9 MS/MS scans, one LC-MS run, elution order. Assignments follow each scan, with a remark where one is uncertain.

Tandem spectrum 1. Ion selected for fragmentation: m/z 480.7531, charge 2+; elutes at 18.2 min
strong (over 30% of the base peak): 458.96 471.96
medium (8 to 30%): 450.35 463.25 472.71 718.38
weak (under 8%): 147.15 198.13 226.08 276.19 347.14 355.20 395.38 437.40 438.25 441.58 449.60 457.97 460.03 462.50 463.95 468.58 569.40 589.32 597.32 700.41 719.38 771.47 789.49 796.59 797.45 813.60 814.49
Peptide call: [Carbamyl]-KAEELAEK - 0.90
Modified residues: carbamylation on the N-terminus
Matched peaks: prec-H2O^2 (471.96), y6 (718.38), y5 (589.32), b2-NH3 (226.08), y6 M+1 (719.38), y3 (347.14), y7 (789.49), y6-H2O (700.41), y2 (276.19), y1 (147.15)

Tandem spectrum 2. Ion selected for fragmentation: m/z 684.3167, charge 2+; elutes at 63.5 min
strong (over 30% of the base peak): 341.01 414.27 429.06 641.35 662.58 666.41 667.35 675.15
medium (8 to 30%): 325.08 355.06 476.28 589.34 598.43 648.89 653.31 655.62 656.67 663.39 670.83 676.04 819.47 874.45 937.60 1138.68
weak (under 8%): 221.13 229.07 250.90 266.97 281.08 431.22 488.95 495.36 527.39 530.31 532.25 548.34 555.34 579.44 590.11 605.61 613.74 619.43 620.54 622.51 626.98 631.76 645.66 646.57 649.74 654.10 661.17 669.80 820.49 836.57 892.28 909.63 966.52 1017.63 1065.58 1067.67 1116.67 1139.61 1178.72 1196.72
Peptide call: [Carbamyl]-QMGATC[Carbamidomethyl]TVSIEK - 0.85
Modified residues: carbamylation on the N-terminus and carbamidomethylation on C6
Matched peaks: prec-H2O^2 (675.15), b4-NH3 (414.27), y4 (476.28), y7-NH3 (819.47), b8-H2O (874.45), y8 (937.60), y11 (1196.72), y10 (1065.58), y7-NH3 M+1 (820.49), y7 (836.57), b8 (892.28), b5 (532.25), b4 (431.22)

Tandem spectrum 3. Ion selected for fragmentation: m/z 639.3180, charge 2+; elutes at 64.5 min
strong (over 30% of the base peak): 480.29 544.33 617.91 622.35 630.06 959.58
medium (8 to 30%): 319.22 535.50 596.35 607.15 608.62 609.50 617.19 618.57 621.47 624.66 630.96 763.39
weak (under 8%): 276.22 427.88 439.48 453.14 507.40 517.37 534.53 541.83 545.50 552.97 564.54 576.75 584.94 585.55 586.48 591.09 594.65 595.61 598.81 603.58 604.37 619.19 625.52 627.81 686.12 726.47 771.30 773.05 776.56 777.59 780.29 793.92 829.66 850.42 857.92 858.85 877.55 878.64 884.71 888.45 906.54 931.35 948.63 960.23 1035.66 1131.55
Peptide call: [Carbamyl]-FQPVQQC[Carbamidomethyl]TVK - 0.90
Modified residues: carbamylation on the N-terminus and carbamidomethylation on C7
Matched peaks: y8 (959.58), prec-H2O^2 (630.06), y9^2 (544.33), y8^2 (480.29), y9-H2O^2 (535.50), b2 (319.22), y6 (763.39), y4 (507.40), b9 (1131.55), b6 (771.30), b7 (931.35)

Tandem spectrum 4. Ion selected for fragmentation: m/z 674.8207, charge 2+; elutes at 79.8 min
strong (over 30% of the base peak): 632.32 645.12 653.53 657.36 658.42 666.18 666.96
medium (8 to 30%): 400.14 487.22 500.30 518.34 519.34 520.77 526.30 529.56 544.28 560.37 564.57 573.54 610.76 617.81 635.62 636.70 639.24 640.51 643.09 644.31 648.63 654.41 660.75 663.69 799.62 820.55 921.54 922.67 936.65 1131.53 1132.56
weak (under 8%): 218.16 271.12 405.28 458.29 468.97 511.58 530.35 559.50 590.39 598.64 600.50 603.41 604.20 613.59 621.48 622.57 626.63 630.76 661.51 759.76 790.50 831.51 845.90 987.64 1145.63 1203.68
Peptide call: [Carbamyl]-C[Carbamidomethyl]SHTFNLLDAK - 0.90
Modified residues: carbamylation on the N-terminus and carbamidomethylation on C1
Matched peaks: prec-H2O^2 (666.18), a3 (400.14), y10-H2O^2 (564.57), b9 (1131.53), y8 (921.54), y7 (820.55), y10^2 (573.54), b9 M+1 (1132.56), y2 (218.16), y10 (1145.63), b6 (790.50), y5 (559.50)

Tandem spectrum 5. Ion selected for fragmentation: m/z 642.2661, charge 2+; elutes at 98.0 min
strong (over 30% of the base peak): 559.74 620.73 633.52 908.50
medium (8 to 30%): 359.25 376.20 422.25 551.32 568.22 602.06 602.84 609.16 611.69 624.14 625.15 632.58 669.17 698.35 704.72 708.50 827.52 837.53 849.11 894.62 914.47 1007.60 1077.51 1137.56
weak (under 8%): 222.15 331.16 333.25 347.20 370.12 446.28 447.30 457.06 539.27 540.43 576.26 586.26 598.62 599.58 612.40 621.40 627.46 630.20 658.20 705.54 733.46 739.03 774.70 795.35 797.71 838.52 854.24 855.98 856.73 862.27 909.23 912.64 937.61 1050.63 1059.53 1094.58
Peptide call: [Carbamyl]-YYSEFESGMK - 0.90
Modified residues: carbamylation on the N-terminus
Matched peaks: prec-H2O^2 (633.52), y8 (914.47), y9 (1077.51), y6 (698.35), y7 (827.52), b4-H2O (568.22), b9 (1137.56), y4 (422.25), y5 (551.32), b6 (862.27), b4 (586.26), b2 (370.12), b5 (733.46), y9-H2O (1059.53), y9^2 (539.27)

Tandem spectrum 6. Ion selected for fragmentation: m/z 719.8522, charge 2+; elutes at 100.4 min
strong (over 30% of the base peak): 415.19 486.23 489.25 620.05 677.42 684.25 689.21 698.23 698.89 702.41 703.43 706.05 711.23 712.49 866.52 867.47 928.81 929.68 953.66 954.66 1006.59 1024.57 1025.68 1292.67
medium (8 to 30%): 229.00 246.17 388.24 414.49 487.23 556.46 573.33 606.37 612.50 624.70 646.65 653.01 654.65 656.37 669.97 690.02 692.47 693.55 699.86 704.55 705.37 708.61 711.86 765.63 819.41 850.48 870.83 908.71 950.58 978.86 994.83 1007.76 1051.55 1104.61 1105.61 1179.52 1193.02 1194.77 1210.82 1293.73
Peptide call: [Carbamyl]-GQWASYDVTAAVK - 0.85
Modified residues: carbamylation on the N-terminus
Matched peaks: y9 (953.66), prec-H2O^2 (711.23), y7 (703.43), y9 M+1 (954.66), b4 (486.23), b3 (415.19), y8 (866.52), y10 (1024.57), b12 (1292.67), y5 (489.25), y4 (388.24), y7 M+1 (704.55), b12 M+1 (1293.73), b5 (573.33), b9 (1051.55), y12^2 (669.97), b2 (229.00), y2 (246.17), b4 M+1 (487.23)

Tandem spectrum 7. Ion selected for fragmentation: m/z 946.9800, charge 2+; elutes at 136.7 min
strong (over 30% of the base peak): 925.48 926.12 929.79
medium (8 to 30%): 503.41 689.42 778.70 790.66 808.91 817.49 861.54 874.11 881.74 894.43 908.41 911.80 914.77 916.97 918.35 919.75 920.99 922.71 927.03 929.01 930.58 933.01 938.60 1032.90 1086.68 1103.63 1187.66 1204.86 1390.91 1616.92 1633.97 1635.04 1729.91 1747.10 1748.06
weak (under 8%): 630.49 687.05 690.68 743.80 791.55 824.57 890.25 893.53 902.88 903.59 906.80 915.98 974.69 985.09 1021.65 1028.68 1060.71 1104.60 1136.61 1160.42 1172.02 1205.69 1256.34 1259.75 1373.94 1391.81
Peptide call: [Carbamyl]-SIFNEARLETWNELK - 0.85
Modified residues: carbamylation on the N-terminus
Matched peaks: b9 (1103.63), y6 (790.66), b13 M+1 (1635.04), b13 (1633.97), b11 (1390.91), b14-NH3 (1729.91), b10 (1204.86), b9-NH3 (1086.68), b7 (861.54), b10-NH3 (1187.66), y4 (503.41), y5 (689.42), b14^2 (874.11), y7 (919.75), b14 M+1 (1748.06), b13-NH3 (1616.92), b14 (1747.10), y8 (1032.90), b10 M+1 (1205.69), b11 M+1 (1391.81), b8 (974.69), y10 (1259.75), b11-NH3 (1373.94), y10^2 (630.49), y6 M+1 (791.55), b9 M+1 (1104.60)

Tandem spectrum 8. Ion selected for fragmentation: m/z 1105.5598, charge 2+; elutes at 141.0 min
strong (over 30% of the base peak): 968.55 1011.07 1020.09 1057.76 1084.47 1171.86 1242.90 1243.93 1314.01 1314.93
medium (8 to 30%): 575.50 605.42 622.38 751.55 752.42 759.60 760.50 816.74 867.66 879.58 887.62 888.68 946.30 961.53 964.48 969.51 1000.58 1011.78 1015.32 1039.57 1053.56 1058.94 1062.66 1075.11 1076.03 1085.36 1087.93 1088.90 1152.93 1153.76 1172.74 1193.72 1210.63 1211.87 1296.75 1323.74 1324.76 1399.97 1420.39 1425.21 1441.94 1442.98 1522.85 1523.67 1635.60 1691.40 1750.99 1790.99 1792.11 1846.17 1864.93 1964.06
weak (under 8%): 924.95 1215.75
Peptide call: [Carbamyl]-EGYQTFQAANGLQALDIVTK - 0.85
Modified residues: carbamylation on the N-terminus
Matched peaks: y11 (1171.86), b8 (968.55), y13 (1314.01), y10 (1057.76), y12 (1242.90), b8 M+1 (969.51), y5 (575.50), y8 (887.62), y11 M+1 (1172.74), b5 (622.38), b6-H2O (751.55), y7 (759.60), b9 (1039.57), b14 M+1 (1523.67), b14 (1522.85), b7-H2O (879.58), y8 M+1 (888.68), y10 M+1 (1058.94), b16 (1750.99), b12 (1323.74), y9 (1000.58), y11-H2O or b10 (1153.76), b11 (1210.63), y14 (1441.94), b5-NH3 (605.42)

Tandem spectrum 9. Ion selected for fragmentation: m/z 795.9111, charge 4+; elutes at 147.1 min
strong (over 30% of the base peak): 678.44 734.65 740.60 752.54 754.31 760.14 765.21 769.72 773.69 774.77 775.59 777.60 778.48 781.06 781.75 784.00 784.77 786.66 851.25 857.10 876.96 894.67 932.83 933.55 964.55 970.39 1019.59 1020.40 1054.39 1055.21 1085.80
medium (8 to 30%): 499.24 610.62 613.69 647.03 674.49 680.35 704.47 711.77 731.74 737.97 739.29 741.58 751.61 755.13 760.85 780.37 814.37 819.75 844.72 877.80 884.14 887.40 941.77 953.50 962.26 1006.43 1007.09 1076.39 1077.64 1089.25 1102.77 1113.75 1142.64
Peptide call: YGYDIQC[Carbamidomethyl]EIVGEDGIIKLPEPSSISLRK selected as M+1 - 0.80 / YGYDIQ[Deamidated]C[Carbamidomethyl]EIVGEDGIIKLPEPSSISLRK - 0.05
Matched peaks, taking the likeliest candidate: y18^2 (970.39), b15^2 or y23^3 (857.10), y24^3 (894.67), y19^2 (1019.59), y16^2 (876.96), y10 (1113.75), b4 (499.24), y19^3 (680.35), y15^2 (819.75), y8 (887.40), y17^2 (941.77), y20^2 (1076.39), b9 (1142.64), y22^3 (814.37)

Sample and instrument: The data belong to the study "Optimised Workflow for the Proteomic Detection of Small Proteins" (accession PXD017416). Sampled organism(s): Bacillus subtilis subsp. subtilis str. 168. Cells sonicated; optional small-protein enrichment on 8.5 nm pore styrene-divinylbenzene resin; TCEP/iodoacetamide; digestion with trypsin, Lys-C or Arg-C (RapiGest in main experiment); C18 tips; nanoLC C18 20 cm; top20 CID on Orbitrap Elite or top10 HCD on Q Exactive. Sample details: strain: 168 trp+; material: cells; extract: Lys-C digest; method: LTQ Orbitrap Elite, CID. The peptides come from proteins digested with trypsin. Acquired with CID fragmentation. Expect fragment mass errors of up to 0.5 m/z.